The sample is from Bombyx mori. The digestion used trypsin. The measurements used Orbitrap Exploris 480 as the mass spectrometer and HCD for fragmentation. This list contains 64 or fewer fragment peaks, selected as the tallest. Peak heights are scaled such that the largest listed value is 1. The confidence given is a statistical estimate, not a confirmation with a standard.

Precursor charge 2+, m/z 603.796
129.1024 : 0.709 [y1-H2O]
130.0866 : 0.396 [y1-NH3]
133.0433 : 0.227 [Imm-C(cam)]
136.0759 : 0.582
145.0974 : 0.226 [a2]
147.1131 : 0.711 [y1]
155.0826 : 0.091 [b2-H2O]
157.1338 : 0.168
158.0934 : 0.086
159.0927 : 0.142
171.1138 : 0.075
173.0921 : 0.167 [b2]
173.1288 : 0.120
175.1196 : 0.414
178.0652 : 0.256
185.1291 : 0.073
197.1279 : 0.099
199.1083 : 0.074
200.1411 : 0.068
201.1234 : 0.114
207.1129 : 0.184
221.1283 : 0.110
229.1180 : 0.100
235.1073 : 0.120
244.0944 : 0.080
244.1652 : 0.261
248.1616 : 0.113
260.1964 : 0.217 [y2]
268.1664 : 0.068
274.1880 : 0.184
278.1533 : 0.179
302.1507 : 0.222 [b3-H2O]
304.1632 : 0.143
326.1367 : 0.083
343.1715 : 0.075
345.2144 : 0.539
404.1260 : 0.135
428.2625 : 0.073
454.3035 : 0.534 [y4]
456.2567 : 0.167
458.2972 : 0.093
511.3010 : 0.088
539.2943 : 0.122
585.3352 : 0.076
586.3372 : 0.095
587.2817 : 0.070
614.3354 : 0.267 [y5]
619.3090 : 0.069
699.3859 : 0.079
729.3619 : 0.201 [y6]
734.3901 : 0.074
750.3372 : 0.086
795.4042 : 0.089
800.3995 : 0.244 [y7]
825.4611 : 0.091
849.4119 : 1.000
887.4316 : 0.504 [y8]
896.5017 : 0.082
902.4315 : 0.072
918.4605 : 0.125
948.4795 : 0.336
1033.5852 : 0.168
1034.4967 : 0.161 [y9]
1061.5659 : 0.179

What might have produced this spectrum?
ATFSADC[Carbamidomethyl]PPLK 99%

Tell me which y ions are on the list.
y1, y2, y4, y5, y6, y7, y8 and y9.

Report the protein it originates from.
Sushi, von Willebrand factor type A, EGF and pentraxin domain-containing protein 1 (A0A8R2G890), residues 534 to 544; number of other genes with the same peptide: 2.

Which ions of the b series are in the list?
b2.